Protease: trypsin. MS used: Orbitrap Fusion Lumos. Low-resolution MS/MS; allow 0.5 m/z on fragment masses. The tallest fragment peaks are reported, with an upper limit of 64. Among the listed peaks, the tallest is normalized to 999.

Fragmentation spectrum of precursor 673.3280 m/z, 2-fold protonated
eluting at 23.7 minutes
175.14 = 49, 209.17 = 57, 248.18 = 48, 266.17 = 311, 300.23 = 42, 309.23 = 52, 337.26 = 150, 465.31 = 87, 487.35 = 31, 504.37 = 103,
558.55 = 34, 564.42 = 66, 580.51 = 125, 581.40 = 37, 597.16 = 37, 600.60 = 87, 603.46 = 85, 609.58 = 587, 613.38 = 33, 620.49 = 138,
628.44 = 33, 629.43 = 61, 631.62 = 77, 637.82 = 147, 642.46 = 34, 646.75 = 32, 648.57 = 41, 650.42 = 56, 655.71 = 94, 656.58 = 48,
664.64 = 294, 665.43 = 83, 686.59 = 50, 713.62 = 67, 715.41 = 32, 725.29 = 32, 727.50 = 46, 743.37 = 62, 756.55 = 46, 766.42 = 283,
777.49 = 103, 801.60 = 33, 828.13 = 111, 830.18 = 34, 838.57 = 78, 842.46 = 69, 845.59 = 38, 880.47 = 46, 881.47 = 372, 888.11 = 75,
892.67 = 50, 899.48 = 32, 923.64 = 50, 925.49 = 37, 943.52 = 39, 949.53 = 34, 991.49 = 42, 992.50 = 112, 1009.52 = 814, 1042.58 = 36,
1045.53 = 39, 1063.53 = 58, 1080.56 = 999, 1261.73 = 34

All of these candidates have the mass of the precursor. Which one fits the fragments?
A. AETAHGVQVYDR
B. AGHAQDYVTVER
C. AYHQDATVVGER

Select B (AGHAQDYVTVER). How many b and y ions does each candidate match? 3 for A, 17 for B and 5 for C.

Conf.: 0.99
Fragment assignments:
| m/z | ion |
|---|---|
| 175.14 | y1 |
| 504.37 | y4 |
| 603.46 | y5 |
| 766.42 | y6 |
| 881.47 | y7 |
| 1009.52 | y8 |
| 1080.56 | y9 |
| 609.58 | y10^2 |
| 637.82 | y11^2 |
| 266.17 | b3 |
| 337.26 | b4 |
| 465.31 | b5 |
| 580.51 | b6 |
| 743.37 | b7 |
| 842.46 | b8 |
| 943.52 | b9 |
| 1042.58 | b10 |
| 487.35 | y4-NH3 |
| 991.49 | y8-H2O |
| 992.50 | y8-NH3 |
| 1063.53 | y9-NH3 |
| 600.60 | y10-H2O^2 |
| 248.18 | b3-H2O |
| 725.29 | b7-H2O |
| 925.49 | b9-H2O |
| 309.23 | a4 |
| 715.41 | a7 |
| 664.64 | precursor-H2O^2 |
| 581.40 | b6 iso1 |